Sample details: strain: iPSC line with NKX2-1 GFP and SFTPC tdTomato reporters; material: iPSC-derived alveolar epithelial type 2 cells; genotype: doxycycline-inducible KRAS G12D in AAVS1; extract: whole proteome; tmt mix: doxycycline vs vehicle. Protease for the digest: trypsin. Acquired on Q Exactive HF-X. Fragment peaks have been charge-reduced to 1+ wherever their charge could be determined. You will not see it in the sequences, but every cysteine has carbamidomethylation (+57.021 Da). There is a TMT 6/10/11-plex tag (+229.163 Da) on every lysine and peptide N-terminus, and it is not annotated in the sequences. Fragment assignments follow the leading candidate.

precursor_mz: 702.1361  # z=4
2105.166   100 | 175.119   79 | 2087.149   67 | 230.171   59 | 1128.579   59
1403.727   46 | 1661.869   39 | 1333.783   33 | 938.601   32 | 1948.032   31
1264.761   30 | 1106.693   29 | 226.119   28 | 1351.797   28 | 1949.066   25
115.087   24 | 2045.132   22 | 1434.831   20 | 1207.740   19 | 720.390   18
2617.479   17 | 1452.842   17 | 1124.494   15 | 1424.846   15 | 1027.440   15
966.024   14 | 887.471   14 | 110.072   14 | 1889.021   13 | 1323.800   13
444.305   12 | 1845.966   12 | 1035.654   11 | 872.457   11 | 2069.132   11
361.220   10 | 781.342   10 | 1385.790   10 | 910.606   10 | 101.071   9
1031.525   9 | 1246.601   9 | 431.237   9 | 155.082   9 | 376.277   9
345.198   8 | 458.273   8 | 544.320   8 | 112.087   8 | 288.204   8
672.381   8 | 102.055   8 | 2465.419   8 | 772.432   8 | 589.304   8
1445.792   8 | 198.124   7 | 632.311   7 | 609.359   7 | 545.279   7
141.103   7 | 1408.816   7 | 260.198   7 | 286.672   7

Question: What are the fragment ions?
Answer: 175.12 [y1] | 230.17 [intact tag] | 1128.58 [y10] | 1333.78 [b11-H2O] | 938.60 [b6] | 1264.76 [b10] | 1106.69 [b8] | 1351.80 [b11] | 1434.83 [b12-H2O] | 1207.74 [b9] | 1452.84 [b12] | 1424.85 [a12] | 887.47 [y7] | 1323.80 [a11] | 1035.65 [b7] | 910.61 [a6] | 101.07 [Imm-Q] | 1031.53 [y9] | 431.24 [y3] | 544.32 [y4] | 112.09 [Imm-R-NH3] | 672.38 [y5]

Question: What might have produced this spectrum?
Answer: QRPTLLPATGSTPQPGSSQQIQQR (near certain, 99%)